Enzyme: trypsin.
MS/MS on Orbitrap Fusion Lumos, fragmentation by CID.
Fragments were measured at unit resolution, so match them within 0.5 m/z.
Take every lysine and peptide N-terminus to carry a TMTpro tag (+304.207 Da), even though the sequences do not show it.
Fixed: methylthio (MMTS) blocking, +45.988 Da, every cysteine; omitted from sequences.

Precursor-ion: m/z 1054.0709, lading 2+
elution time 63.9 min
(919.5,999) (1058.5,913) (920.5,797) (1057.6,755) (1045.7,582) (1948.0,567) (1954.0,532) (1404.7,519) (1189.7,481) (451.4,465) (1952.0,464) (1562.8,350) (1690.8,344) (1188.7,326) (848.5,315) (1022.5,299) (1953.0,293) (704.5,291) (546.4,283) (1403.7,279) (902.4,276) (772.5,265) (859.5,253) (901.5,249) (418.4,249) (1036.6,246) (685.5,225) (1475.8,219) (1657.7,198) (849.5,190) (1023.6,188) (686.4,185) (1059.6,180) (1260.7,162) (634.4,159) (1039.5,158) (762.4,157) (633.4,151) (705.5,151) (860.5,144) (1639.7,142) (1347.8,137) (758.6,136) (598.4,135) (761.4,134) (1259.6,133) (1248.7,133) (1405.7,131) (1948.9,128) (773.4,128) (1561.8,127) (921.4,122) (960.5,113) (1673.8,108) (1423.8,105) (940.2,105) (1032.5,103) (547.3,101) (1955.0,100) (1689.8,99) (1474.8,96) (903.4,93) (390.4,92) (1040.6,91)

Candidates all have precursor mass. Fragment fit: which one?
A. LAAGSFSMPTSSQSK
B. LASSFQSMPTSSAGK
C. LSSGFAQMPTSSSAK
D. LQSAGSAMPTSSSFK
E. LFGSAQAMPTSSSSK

D - LQSAGSAMPTSSSFK.

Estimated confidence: confident
Fragment assignments: 390.4 (a1), 418.4 (b1), 451.4 (y1), 546.4 (b2), 547.3 (b2 iso1), 598.4 (y2), 633.4 (b3), 685.5 (y3), 704.5 (b4), 705.5 (b4 iso1), 761.4 (b5), 772.5 (y4), 773.4 (y4 iso1), 848.5 (b6), 849.5 (b6 iso1), 859.5 (y5), 860.5 (y5 iso1), 901.5 (b7-H2O), 902.4 (b7-NH3), 903.4 (b7-NH3 iso1), 919.5 (b7), 960.5 (y6), 1032.5 (b8-H2O), 1039.5 (y7-H2O), 1057.6 (y7), 1188.7 (y8), 1248.7 (b10), 1259.6 (y9), 1403.7 (y11), 1404.7 (b12-H2O), 1474.8 (y12), 1561.8 (y13), 1689.8 (y14)